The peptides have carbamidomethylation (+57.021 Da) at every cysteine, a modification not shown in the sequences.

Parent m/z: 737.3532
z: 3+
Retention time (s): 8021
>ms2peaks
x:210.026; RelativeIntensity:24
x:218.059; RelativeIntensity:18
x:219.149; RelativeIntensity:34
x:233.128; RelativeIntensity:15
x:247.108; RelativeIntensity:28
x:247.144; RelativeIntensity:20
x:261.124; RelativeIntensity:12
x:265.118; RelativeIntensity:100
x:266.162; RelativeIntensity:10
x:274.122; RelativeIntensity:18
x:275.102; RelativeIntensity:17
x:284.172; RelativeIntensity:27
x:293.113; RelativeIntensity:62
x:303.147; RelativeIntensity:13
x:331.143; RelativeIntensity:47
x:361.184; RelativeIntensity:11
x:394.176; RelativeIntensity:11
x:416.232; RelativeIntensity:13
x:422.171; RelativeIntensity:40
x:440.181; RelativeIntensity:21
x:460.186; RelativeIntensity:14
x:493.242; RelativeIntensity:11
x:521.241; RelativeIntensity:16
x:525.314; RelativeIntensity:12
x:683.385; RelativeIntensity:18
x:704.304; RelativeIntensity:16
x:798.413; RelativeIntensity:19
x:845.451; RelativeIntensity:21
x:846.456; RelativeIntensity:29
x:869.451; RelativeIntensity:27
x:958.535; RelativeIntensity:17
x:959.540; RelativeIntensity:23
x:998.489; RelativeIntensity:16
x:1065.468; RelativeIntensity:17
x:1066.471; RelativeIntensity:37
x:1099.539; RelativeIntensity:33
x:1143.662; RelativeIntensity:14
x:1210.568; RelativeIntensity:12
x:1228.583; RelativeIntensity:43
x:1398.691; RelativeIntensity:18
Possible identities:
* EYFVLCGIETEADSALQHK	0.99
Mods: only the fixed ones
Molecular formula: C97H148N24O33S
Calculated mass: 2209.0361 Da
Bond coverage: 11 of 18
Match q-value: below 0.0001
Peak identities: 284.172 y2, 525.314 y4, 683.385 y6, 798.413 y7, 869.451 y8, 998.489 y9, 1099.539 y10, 1228.583 y11, 1398.691 y13, 293.113 b2, 440.181 b3, 266.162 y2-H2O, 1210.568 y11-H2O, 275.102 b2-H2O, 422.171 b3-H2O, 521.241 b4-H2O, 265.118 a2, 218.059 int. CG, 219.149 int. FV-CO, 247.144 int. FV, 274.122 int. LC, 331.143 int. LCG, 460.186 int. CGIE

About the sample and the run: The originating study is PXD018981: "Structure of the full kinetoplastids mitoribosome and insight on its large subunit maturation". Species in the dataset: Leishmania tarentolae and Trypanosoma cruzi cruzi. Cleaved with trypsin. The measurements used Q Exactive as the mass spectrometer and HCD for fragmentation.